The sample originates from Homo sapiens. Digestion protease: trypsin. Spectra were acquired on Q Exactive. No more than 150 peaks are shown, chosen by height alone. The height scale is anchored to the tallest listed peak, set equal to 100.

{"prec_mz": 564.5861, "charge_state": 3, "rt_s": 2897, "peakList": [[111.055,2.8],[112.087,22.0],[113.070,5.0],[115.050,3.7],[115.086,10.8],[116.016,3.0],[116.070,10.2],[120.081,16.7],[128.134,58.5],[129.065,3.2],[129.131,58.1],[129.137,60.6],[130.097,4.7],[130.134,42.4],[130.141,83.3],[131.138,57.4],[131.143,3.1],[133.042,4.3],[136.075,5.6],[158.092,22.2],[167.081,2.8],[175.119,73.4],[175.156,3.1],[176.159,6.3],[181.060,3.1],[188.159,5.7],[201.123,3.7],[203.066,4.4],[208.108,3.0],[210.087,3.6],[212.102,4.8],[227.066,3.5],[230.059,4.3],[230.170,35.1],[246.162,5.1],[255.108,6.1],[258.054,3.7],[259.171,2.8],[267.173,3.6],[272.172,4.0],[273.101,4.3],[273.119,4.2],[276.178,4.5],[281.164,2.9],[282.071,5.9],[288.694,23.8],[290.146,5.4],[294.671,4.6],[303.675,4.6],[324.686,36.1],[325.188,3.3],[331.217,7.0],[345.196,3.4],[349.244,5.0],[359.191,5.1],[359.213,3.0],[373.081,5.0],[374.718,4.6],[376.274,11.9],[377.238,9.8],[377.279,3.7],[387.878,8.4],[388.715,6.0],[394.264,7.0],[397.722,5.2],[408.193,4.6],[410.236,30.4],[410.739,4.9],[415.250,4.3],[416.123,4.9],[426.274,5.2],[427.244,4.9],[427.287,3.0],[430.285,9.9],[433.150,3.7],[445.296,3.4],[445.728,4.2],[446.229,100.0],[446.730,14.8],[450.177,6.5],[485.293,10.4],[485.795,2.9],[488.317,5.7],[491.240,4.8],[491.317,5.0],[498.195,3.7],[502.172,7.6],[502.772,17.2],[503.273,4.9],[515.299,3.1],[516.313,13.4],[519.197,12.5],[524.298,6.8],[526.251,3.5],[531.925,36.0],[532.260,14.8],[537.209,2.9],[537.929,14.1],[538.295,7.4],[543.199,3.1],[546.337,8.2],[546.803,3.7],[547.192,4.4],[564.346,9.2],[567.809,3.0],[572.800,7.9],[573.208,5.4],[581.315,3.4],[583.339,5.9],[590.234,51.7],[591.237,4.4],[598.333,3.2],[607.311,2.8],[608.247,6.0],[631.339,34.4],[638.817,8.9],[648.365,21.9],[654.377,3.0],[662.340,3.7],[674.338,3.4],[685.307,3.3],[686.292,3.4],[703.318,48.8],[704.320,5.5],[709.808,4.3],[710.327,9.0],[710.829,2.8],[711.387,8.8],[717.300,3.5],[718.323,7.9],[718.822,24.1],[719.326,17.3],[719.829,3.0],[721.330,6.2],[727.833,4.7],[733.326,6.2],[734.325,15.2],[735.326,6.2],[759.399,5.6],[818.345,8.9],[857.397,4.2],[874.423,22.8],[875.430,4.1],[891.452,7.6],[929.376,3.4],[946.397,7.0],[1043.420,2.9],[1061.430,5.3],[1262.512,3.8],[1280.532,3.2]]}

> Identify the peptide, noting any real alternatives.
[TMT6plex]-FRDQDLAS[Phospho]C[Carbamidomethyl]DR
Confidence in the match: 99%

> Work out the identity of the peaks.
- imm. R-NH3, 112.087
- imm. F, 120.081
- reporter, 128.134
- reporter, 129.131
- reporter, 129.137
- reporter, 130.134
- reporter, 130.141
- reporter, 131.138
- reporter, 131.143
- imm. C(cam), 133.042
- y(1)-NH3, 158.092
- y(1), 175.119
- whole tag, 230.170
- b(2)²⁺, 267.173
- y(2)-NH3, 273.119
- y(2), 290.146
- b(3)²⁺, 324.686
- b(3)²⁺ iso1, 325.188
- a(1), 349.244
- b(1), 377.238
- b(4)²⁺, 388.715
- y(3)-NH3, 433.150
- b(5)²⁺, 446.229
- b(5)²⁺ iso1, 446.730
- y(3), 450.177
- b(6)²⁺, 502.772
- b(6)²⁺ iso1, 503.273
- b(2)-NH3, 516.313
- y(4)-H3PO4, 519.197
- precursor-H3PO4³⁺, 531.925
- precursor-H3PO4³⁺ iso1, 532.260
- b(7)²⁺, 538.295
- b(8)-H3PO4²⁺, 572.800
- y(5)-H3PO4, 590.234
- y(5)-H3PO4 iso1, 591.237
- b(3)-NH3, 631.339
- b(3), 648.365
- y(6)-H3PO4, 703.318
- y(6)-H3PO4 iso1, 704.320
- b(10)-H3PO4²⁺, 710.327
- b(10)-H3PO4²⁺ iso1, 710.829
- b(4)-NH3, 759.399
- y(7)-H3PO4, 818.345
- b(5)-NH3, 874.423
- b(5)-NH3 iso1, 875.430
- b(5), 891.452
- y(8)-H3PO4, 946.397
- y(9)-H3PO4, 1061.430

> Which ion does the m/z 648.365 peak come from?
m/z: 648.365 | Ion: b(3) | Description: the first 3 residues (FRD), charge 1+

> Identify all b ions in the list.
b1, b2, b3, b4, b5, b6 and b7.

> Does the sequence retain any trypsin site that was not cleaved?
1 altogether: after R2.